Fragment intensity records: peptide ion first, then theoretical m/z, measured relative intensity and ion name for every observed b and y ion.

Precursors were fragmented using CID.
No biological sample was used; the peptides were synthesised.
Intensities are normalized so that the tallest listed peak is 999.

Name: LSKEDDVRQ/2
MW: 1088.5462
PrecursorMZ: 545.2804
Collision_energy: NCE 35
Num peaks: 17
201.123 13 b2
303.178 63 y2
329.218 38 b3
402.246 999 y3
445.222 835 y7²⁺
458.261 139 b4
472.246 164 b8²⁺
488.738 329 y8²⁺
517.273 139 y4
573.288 89 b5
632.300 266 y5
688.315 658 b6
761.342 531 y6
787.383 38 b7
889.437 63 y7
943.484 76 b8
976.469 25 y8

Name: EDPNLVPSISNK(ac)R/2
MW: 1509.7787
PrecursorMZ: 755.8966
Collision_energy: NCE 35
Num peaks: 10
546.299 50 y4
569.257 80 b5
633.862 170 y11²⁺
668.325 639 b6
668.841 70 b12²⁺
746.416 20 y6
843.468 999 y7
942.537 140 y8
965.494 30 b9
1055.621 10 y9

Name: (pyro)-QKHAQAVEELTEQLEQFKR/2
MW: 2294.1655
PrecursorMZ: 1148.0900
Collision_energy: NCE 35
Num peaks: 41
377.193 10 b3
448.230 160 b4
450.282 120 y3
502.743 20 b9²⁺
559.285 150 b10²⁺
576.289 200 b5
578.341 410 y4
646.354 10 y10²⁺
647.326 260 b6
707.383 330 y5
746.394 400 b7
775.396 30 y12²⁺
820.468 320 y6
824.931 20 y13²⁺
859.423 50 b15²⁺
860.449 50 y14²⁺
875.437 320 b8
924.479 90 y15²⁺
948.526 599 y7
959.997 330 y16²⁺
1004.480 390 b9
1028.526 929 y17²⁺
1061.034 80 b18²⁺
1077.569 539 y8
1092.574 10 y18²⁺
1117.564 529 b10
1178.616 849 y9
1218.611 170 b11
1291.700 709 y10
1347.654 290 b12
1420.743 709 y11
1475.713 170 b13
1549.786 999 y12
1588.797 180 b14
1648.854 529 y13
1717.839 190 b15
1719.891 579 y14
1845.898 90 b16
1847.950 190 y15
1918.987 140 y16
1992.966 70 b17

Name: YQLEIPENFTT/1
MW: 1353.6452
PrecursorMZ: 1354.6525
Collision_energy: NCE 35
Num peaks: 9
647.340 40 b5
708.320 999 y6
821.404 110 y7
873.435 30 b7
950.447 20 y8
987.478 40 b8
1063.531 40 y9
1134.547 180 b9
1235.594 140 b10

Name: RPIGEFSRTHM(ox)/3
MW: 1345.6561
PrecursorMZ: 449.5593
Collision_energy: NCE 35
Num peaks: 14
166.053 163 y1
254.161 46 b2
367.245 46 b3
394.208 163 b7²⁺
397.684 279 y6²⁺
424.267 46 b4
472.259 70 b8²⁺
522.783 70 b9²⁺
547.258 70 y9²⁺
553.309 256 b5
560.261 23 y4
591.312 999 b10²⁺
595.785 116 y10²⁺
647.293 70 y5

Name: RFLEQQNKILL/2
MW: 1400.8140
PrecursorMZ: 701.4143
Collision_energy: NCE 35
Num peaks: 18
245.186 20 y2
304.177 20 b2
337.685 20 b5²⁺
417.261 70 b3
458.735 10 b7²⁺
486.365 20 y4
522.783 110 b8²⁺
546.303 170 b4
579.325 999 b9²⁺
600.408 20 y5
635.867 699 b10²⁺
674.362 120 b5
802.421 110 b6
856.525 30 y7
916.464 150 b7
985.568 20 y8
1044.558 170 b8
1157.643 20 b9

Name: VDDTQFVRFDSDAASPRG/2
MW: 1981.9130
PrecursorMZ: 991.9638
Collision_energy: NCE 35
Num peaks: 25
329.193 10 y3
416.225 10 y4
487.262 10 y5
558.299 589 y6
559.236 110 b5
673.326 20 y7
712.849 20 y13²⁺
760.358 380 y8
776.879 20 y14²⁺
805.373 30 b7
827.403 999 y15²⁺
875.385 60 y9
876.397 80 b16²⁺
884.916 539 y16²⁺
954.448 80 b17²⁺
961.474 50 b8
1022.454 60 y10
1108.542 10 b9
1223.569 380 b10
1310.601 10 b11
1425.628 460 b12
1496.665 10 b13
1567.702 20 b14
1653.798 20 y15
1654.734 40 b15

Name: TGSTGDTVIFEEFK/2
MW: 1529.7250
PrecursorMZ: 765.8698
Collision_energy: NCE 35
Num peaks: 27
246.108 20 b3
294.181 120 y2
347.156 20 b4
404.178 10 b5
423.224 110 y3
456.247 20 y7²⁺
519.205 100 b6
552.266 290 y4
592.795 10 y10²⁺
620.252 50 b7
643.319 40 y11²⁺
686.835 170 y12²⁺
699.335 909 y5
715.346 40 y13²⁺
719.321 180 b8
812.419 999 y6
832.405 190 b9
911.487 370 y7
979.473 90 b10
1012.535 420 y8
1108.516 70 b11
1127.562 260 y9
1184.583 470 y10
1237.558 70 b12
1285.631 180 y11
1372.663 30 y12
1384.627 40 b13

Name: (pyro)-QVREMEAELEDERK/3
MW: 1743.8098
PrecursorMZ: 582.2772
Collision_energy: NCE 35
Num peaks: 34
184.108 20 b3²⁺
211.108 50 b2
216.632 50 y3²⁺
274.145 60 y4²⁺
303.214 200 y2
314.150 10 b5²⁺
338.667 100 y5²⁺
367.209 20 b3
378.671 70 b6²⁺
395.209 490 y6²⁺
414.189 80 b7²⁺
432.257 350 y3
459.730 90 y7²⁺
478.711 40 b8²⁺
495.249 300 y8²⁺
496.251 130 b4
535.253 20 b9²⁺
547.283 559 y4
559.770 40 y9²⁺
599.774 20 b10²⁺
625.290 50 y10²⁺
627.292 240 b5
676.326 849 y5
689.811 50 y11²⁺
756.334 709 b6
789.410 500 y6
799.859 290 b13²⁺
827.372 549 b7
918.453 110 y7
956.414 999 b8
989.490 50 y8
1069.498 150 b9
1198.541 40 b10
1313.568 60 b11

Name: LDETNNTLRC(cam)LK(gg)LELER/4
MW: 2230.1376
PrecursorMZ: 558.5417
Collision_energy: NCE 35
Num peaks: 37
175.119 20 y1
229.118 160 b2
304.162 30 y2
330.190 30 y5²⁺
358.161 40 b3
417.246 110 y3
444.247 20 y9³⁺
459.209 20 b4
481.942 20 y10³⁺
507.801 10 y7²⁺
515.624 40 y11³⁺
524.931 50 b12³⁺
529.267 30 b9²⁺
546.288 160 y4
573.251 10 b5
587.816 20 y8²⁺
591.653 100 y13³⁺
605.640 20 b14³⁺
609.283 30 b10²⁺
625.335 350 y14³⁺
643.335 30 b15³⁺
659.372 220 y5
665.825 130 b11²⁺
668.349 599 y15³⁺
686.349 20 b16³⁺
687.294 40 b6
706.692 999 y16³⁺
722.409 140 y10²⁺
772.932 80 y11²⁺
786.894 20 b12²⁺
788.342 10 b7
829.954 20 y12²⁺
843.436 20 b13²⁺
886.975 20 y13²⁺
901.510 30 y6
907.957 10 b14²⁺
937.499 10 y14²⁺

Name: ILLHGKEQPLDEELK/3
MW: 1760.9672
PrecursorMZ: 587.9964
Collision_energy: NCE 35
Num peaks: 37
195.123 10 y3²⁺
227.175 150 b2
260.197 200 y2
317.158 20 y5²⁺
331.721 20 b6²⁺
340.259 40 b3
373.700 40 y6²⁺
389.239 60 y3
396.242 50 b7²⁺
422.227 190 y7²⁺
460.272 120 b8²⁺
477.318 150 b4
486.256 30 y8²⁺
508.798 40 b9²⁺
518.282 170 y4
534.340 110 b5
550.777 300 y9²⁺
565.340 210 b10²⁺
614.825 60 y10²⁺
622.854 260 b11²⁺
633.309 140 y5
643.335 340 y11²⁺
662.435 70 b6
687.375 120 b12²⁺
711.865 999 y12²⁺
746.393 90 y6
751.896 759 b13²⁺
768.407 619 y13²⁺
791.477 50 b7
808.438 200 b14²⁺
824.949 90 y14²⁺
843.446 410 y7
919.536 100 b8
971.504 30 y8
1100.547 30 y9
1228.642 10 y10
1285.663 20 y11

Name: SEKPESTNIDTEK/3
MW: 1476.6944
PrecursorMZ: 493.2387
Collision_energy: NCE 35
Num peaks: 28
147.113 31 y1
189.105 94 y3²⁺
217.082 219 b2
276.155 62 y2
286.140 31 b5²⁺
303.161 94 y5²⁺
329.656 62 b6²⁺
345.177 62 b3
360.182 250 y6²⁺
377.203 250 y3
380.180 187 b7²⁺
410.706 250 y7²⁺
437.201 375 b8²⁺
442.230 62 b4
454.222 94 y8²⁺
551.257 62 b10²⁺
567.270 94 y10²⁺
571.272 156 b5
601.780 94 b11²⁺
605.314 624 y5
631.317 999 y11²⁺
658.304 219 b6
666.302 94 b12²⁺
695.838 62 y12²⁺
719.357 593 y6
759.352 156 b7
820.405 62 y7
873.395 156 b8

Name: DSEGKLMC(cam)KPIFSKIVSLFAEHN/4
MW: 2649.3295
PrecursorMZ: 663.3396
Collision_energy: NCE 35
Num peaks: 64
203.066 20 b2
235.603 10 y4²⁺
270.120 80 y2
309.138 20 y5²⁺
315.658 20 b6²⁺
332.109 20 b3
365.680 10 y6²⁺
381.179 40 b7²⁺
389.130 20 b4
399.162 50 y3
409.196 10 y7²⁺
415.559 10 y11³⁺
420.542 10 b11³⁺
458.730 40 y8²⁺
461.194 10 b8²⁺
464.582 20 y12³⁺
470.199 200 y4
498.576 20 b13³⁺
502.277 10 y13³⁺
515.272 40 y9²⁺
517.225 40 b5
525.241 50 b9²⁺
534.628 230 y14³⁺
541.274 50 b14³⁺
573.768 639 b10²⁺
577.326 40 y15³⁺
579.319 220 y10²⁺
611.992 290 b16³⁺
617.268 589 y5
622.835 70 y11²⁺
630.309 639 b6
641.002 150 b17³⁺
674.350 60 y17³⁺
678.697 180 b18³⁺
696.370 90 y12²⁺
703.844 80 b12²⁺
712.044 190 y18³⁺
727.720 70 b19³⁺
730.352 230 y6
747.360 120 b13²⁺
751.399 30 b20³⁺
752.912 90 y13²⁺
754.743 70 y19³⁺
761.350 150 b7
794.413 100 b21³⁺
801.438 999 y14²⁺
811.407 619 b14²⁺
817.384 889 y7
840.099 290 b22³⁺
845.775 70 y22³⁺
865.485 80 y15²⁺
867.950 230 b15²⁺
916.452 280 y8
917.484 230 b16²⁺
921.380 180 b8
945.501 30 y16²⁺
961.000 30 b17²⁺
1017.542 50 b18²⁺
1029.536 90 y9
1049.475 160 b9
1067.563 20 y18²⁺
1091.076 20 b19²⁺
1126.594 20 b20²⁺
1191.116 50 b21²⁺

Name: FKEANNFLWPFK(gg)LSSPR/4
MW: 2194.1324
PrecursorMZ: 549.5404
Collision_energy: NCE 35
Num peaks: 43
223.622 10 y4²⁺
272.172 50 y2
276.171 30 b2
280.164 10 y5²⁺
349.198 20 y8³⁺
352.672 40 b6²⁺
359.204 150 y3
401.233 50 y6²⁺
405.213 30 b3
411.224 80 y9³⁺
426.206 350 b7²⁺
446.236 290 y4
448.919 30 y10³⁺
474.767 80 y7²⁺
476.250 20 b4
482.748 180 b8²⁺
497.942 20 y11³⁺
523.293 450 y8²⁺
535.956 120 y12³⁺
559.320 120 y5
575.788 260 b9²⁺
583.975 80 b13³⁺
590.293 30 b5
597.649 10 y14³⁺
612.986 70 b14³⁺
616.333 999 y9²⁺
624.314 20 b10²⁺
640.664 10 y15³⁺
641.997 10 b15³⁺
672.875 589 y10²⁺
674.348 50 b16³⁺
683.362 20 y16³⁺
697.848 30 b11²⁺
704.336 40 b6
746.409 70 y11²⁺
801.458 10 y6
803.430 10 y12²⁺
818.917 100 b12²⁺
851.405 40 b7
875.459 20 b13²⁺
964.489 40 b8
1045.579 20 y8
1150.568 20 b9